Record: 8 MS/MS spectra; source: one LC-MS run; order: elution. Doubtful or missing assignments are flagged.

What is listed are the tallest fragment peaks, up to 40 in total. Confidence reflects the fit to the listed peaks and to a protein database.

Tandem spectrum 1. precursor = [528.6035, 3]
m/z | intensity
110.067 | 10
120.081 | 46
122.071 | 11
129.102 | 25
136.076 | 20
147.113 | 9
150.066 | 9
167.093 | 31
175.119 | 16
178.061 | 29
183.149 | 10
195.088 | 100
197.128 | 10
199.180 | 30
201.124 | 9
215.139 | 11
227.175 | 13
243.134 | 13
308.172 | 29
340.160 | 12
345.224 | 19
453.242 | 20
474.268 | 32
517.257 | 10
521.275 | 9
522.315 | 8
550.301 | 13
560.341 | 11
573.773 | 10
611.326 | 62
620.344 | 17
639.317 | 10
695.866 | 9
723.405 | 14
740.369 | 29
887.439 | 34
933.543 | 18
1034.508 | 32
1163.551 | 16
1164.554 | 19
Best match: GHLIEFFEHEVAR
Certainty: near certain, 99%
Molecular formula: C73H106N20O20
Share of listed intensity explained: 65%
Identified fragments:
- 120.081: imm F
- 167.093: a2
- 175.119: y1
- 195.088: b2
- 199.180: int. LI-CO
- 215.139: int. IE-CO
- 227.175: int. LI
- 243.134: int. IE
- 308.172: b3
- 345.224: y3
- 474.268: y4
- 550.301: b5
- 611.326: y5
- 740.369: y6
- 887.439: y7
- 1034.508: y8
- 1163.551: y9
- 1164.554: y9 iso1

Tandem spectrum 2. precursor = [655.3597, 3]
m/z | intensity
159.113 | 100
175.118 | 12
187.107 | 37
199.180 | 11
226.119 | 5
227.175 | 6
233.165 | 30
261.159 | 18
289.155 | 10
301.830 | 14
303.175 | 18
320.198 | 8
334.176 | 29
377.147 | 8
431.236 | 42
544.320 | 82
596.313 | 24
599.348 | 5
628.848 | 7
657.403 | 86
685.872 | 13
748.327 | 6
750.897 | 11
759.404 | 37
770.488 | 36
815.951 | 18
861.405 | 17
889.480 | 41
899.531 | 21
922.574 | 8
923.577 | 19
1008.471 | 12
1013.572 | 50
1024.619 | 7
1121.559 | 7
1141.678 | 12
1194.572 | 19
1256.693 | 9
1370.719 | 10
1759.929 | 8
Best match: SVFLFNDKNELLLQQR
Certainty: near certain, 99%
Molecular formula: C89H142N24O26
Share of listed intensity explained: 83%
Identified fragments:
- 159.113: a2
- 175.118: y1
- 187.107: b2
- 199.180: int. LL-CO
- 227.175: int. LL
- 233.165: int. FL-CO
- 261.159: int. FL
- 303.175: y2
- 334.176: b3
- 377.147: int. FND
- 431.236: y3
- 544.320: y4
- 628.848: y10^2+
- 657.403: y5
- 685.872: y11^2+
- 750.897: y12-NH3^2+
- 759.404: y12^2+
- 770.488: y6
- 815.951: y13^2+
- 889.480: y14^2+
- 899.531: y7
- 1013.572: y8
- 1141.678: y9
- 1194.572: b10
- 1256.693: y10
- 1759.929: y14-H2O

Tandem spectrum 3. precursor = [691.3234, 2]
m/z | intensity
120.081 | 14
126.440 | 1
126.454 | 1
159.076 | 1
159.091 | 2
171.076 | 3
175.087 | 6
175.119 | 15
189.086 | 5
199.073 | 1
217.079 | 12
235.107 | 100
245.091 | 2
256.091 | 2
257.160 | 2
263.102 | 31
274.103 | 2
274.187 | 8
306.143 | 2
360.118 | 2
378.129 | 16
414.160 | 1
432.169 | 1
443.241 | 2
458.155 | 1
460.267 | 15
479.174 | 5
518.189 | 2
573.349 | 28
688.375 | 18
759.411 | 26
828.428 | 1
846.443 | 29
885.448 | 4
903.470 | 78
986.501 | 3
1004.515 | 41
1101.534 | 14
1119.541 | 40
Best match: DFDTGSADLWVR
Certainty: near certain, 99%
Molecular formula: C61H88N16O21
Share of listed intensity explained: 94%
Identified fragments:
- 120.081: imm F
- 159.076: int. TG
- 159.091: imm W
- 175.119: y1
- 235.107: a2
- 245.091: b2-H2O
- 256.091: int. DTG-H2O
- 257.160: y2-NH3
- 263.102: b2
- 274.103: int. DTG
- 274.187: y2
- 360.118: b3-H2O
- 378.129: b3
- 443.241: y3-NH3
- 460.267: y3
- 479.174: b4
- 518.189: b5-H2O
- 573.349: y4
- 688.375: y5
- 759.411: y6
- 828.428: y7-H2O
- 846.443: y7
- 885.448: y8-H2O
- 903.470: y8
- 986.501: y9-H2O
- 1004.515: y9
- 1101.534: y10-H2O
- 1119.541: y10

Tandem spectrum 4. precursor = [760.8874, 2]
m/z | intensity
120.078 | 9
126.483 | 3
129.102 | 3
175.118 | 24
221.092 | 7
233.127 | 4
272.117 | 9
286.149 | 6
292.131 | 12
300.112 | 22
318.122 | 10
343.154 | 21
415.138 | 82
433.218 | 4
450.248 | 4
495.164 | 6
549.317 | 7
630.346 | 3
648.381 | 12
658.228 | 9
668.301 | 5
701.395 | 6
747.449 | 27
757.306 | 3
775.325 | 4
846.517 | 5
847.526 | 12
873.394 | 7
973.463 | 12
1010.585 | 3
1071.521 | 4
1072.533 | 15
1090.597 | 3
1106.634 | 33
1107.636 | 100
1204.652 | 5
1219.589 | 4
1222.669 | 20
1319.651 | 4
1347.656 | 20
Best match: C[+39.9949]RDPYVVVVFQR
Certainty: likely, 75%
Alternatives: something else, long shot, 25%
Identified fragments:
- 175.118: y1
- 272.117: a2
- 286.149: y2-NH3
- 300.112: b2
- 415.138: b3
- 433.218: y3-NH3
- 450.248: y3
- 495.164: b4-NH3
- 549.317: y4
- 648.381: y5
- 658.228: b5-NH3
- 747.449: y6
- 846.517: y7
- 873.394: b7
- 1071.521: b9
- 1106.634: y9

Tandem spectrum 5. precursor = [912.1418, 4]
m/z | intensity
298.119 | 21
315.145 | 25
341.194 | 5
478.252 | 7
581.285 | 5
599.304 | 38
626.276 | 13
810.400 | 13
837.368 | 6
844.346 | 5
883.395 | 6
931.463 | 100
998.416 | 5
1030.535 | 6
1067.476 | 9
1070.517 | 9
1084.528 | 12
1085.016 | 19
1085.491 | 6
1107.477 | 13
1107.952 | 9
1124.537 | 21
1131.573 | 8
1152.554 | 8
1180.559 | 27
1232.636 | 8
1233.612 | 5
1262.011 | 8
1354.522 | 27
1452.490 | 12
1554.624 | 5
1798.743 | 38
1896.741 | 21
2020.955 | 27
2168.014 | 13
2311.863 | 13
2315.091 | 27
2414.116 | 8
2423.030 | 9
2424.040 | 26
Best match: WQPLSSVDPNPIADNDPFSLGDS[+79.9663]DDEFEHGHK
Certainty: likely, 80%
Alternatives: something else, long shot, 20%
Identified fragments:
- 298.119: b2-NH3
- 315.145: b2
- 341.194: y3
- 478.252: y4
- 599.304: int. PLSSVD
- 626.276: int. PIADND
- 883.395: y7
- 998.416: y8
- 1124.537: b10
- 1354.522: y12-H3PO4
- 1452.490: y12
- 1554.624: y14-H3PO4
- 1798.743: y16-H3PO4
- 1896.741: y16
- 2311.863: y20
- 2424.040: y22-H3PO4

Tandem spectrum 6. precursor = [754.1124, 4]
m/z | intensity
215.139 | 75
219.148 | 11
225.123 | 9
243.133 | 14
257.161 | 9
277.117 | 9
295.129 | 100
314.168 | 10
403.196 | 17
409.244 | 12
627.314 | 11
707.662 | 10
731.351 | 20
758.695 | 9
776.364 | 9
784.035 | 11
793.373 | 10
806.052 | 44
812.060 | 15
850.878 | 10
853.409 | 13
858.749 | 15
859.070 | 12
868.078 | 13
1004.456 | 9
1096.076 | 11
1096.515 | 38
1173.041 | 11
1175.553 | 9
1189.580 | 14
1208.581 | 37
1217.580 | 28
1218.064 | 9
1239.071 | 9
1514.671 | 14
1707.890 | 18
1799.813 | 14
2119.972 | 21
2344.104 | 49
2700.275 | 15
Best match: EIALW[+31.9898]FKPEELNQWNHHSAAWVFE
Certainty: long shot, 35%
Alternatives: something else, likely, 65%
Identified fragments:
- 215.139: a2
- 225.123: b2-H2O
- 243.133: b2
- 277.117: y2-H2O
- 295.129: y2
- 314.168: b3
- 403.196: int. ALW[+31.9898]
- 409.244: b4-H2O
- 627.314: b5-H2O
- 812.060: b20^3+
- 1173.041: b19-H2O^2+
- 1208.581: b20-H2O^2+
- 1217.580: b20^2+
- 2700.275: y21

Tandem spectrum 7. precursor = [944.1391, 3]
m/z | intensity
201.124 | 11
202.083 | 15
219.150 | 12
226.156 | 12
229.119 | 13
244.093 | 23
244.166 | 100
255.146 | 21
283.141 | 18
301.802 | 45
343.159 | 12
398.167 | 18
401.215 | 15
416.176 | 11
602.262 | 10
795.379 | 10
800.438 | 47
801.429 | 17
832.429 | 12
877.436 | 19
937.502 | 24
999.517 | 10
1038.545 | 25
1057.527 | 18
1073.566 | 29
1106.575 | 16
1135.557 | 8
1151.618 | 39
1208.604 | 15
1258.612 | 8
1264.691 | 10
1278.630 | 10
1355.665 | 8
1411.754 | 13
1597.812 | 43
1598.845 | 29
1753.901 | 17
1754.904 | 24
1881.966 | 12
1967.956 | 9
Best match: GGSVN[+0.9840]GFTLDQGVGEFILTHPNMTIPK
Certainty: long shot, 25%
Alternatives: GGSVNGFTLDQ[+0.9840]GVGEFILTHPNMTIPK, long shot, 25%; something else, toss-up, 50%
The peaks do not settle the modification site.
Identified fragments for the leading candidate:
- 201.124: int. LD-CO
- 202.083: b3
- 226.156: y2-H2O
- 229.119: int. LD
- 244.093: int. DQ
- 244.166: y2
- 283.141: b4-H2O
- 343.159: int. GVGE
- 398.167: b5-H2O
- 416.176: b5
- 602.262: b7-H2O
- 800.438: y7
- 937.502: y8
- 1038.545: y9
- 1151.618: y10
- 1264.691: y11
- 1411.754: y12
- 1597.812: y14
- 1753.901: y16
- 1754.904: y16 iso1
- 1881.966: y17

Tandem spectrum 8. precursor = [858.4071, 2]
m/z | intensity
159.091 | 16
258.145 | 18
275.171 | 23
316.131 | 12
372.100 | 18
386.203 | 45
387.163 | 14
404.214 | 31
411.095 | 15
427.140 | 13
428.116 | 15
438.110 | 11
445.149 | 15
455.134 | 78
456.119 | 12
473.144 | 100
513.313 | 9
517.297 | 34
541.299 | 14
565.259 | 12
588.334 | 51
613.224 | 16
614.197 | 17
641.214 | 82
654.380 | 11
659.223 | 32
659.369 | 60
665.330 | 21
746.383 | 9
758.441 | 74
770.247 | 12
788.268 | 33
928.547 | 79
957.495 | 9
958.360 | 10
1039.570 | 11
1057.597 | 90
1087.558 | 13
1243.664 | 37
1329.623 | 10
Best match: C[+57.0215]N[-17.0265]NTWEAVVAAIEQK
Certainty: long shot, 35%
Alternatives: C[+57.0215]NN[-17.0265]TWEAVVAAIEQK, long shot, 35%; something else, long shot, 30%
The peaks do not settle the modification site.
Identified fragments for the leading candidate:
- 159.091: imm W
- 258.145: y2-NH3
- 275.171: y2
- 316.131: int. WE
- 372.100: b3
- 386.203: y3-H2O
- 387.163: int. WEA
- 404.214: y3
- 445.149: a4
- 455.134: b4-H2O
- 456.119: b4-NH3
- 473.144: b4
- 517.297: y4
- 588.334: y5
- 641.214: b5-H2O
- 659.223: b5
- 659.369: y6
- 758.441: y7
- 770.247: b6-H2O
- 788.268: b6
- 928.547: y9
- 958.360: b8
- 1039.570: y10-H2O
- 1057.597: y10
- 1243.664: y11

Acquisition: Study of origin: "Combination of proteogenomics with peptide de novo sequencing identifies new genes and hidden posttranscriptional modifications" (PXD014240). Sample origin: Sordaria macrospora. Experimental condition: strain: R19027 (wild type); genotype: wild type; genome: PRJNA391581; material: mycelium; time: 7 days; medium: BMM liquid medium; method: trypsin digestion, pH 8. The enzyme used for digestion was trypsin.